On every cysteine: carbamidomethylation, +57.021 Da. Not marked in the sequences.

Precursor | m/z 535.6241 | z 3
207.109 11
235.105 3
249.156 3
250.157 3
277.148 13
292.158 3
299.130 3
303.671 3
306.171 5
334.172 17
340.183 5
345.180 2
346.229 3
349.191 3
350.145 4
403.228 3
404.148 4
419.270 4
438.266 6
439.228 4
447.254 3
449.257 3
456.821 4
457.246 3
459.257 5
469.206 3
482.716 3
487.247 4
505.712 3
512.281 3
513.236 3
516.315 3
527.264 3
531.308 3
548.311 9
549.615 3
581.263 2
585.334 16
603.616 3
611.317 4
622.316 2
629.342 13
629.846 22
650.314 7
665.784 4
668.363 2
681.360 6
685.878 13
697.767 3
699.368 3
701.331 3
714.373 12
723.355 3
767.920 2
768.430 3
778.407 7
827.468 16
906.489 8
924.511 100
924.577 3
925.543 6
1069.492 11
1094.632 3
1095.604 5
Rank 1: no peptide assigned
Precursor neutral mass: 1603.850 Da

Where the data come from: enzyme=trypsin.